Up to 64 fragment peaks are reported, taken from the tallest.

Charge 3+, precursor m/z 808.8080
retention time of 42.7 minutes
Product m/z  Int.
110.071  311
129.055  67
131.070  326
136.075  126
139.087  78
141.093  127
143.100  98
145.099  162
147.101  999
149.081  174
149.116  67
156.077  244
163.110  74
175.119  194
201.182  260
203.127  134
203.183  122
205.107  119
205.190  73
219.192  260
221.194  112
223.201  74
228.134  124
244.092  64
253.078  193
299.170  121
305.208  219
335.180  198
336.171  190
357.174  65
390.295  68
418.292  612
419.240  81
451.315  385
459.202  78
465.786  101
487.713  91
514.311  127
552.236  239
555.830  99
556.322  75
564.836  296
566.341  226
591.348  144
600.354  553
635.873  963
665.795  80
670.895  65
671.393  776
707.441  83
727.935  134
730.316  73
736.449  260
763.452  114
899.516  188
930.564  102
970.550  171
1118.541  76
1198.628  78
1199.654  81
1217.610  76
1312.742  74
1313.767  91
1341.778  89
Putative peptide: [iTRAQ8plex]-RIINEPTAAAIAYGLDK[iTRAQ8plex] - low, 50% / [iTRAQ8plex]-RIINEPTAAAIAYGIDK[iTRAQ8plex] - low, 50%
Precursor neutral mass: 2423.402 Da
Assignments (best match): 136.075 is Y immonium, 228.134 is internal IN, 244.092 is internal NE, 357.174 is internal INE, 451.315 is y1, 465.786 is b5²⁺, 514.311 is b6²⁺, 555.830 is b7-H2O²⁺, 556.322 is b7-NH3²⁺, 564.836 is b7²⁺, 566.341 is y2, 591.348 is b8-H2O²⁺, 600.354 is b8²⁺, 635.873 is b9²⁺, 671.393 is b10²⁺, 727.935 is b11²⁺, 736.449 is y4, 763.452 is b12²⁺, 899.516 is y5, 930.564 is b5, 970.550 is y6, 1341.778 is b10

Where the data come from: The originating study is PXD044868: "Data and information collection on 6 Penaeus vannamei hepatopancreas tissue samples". The origin of the sample is Penaeus vannamei. Recorded for this sample: material: hepatopancreas; treatment: white spot syndrome virus infection; time: 12 h post infection. The protein sample was treated with trypsin for digestion. Mass spectrometer used: Q Exactive HF.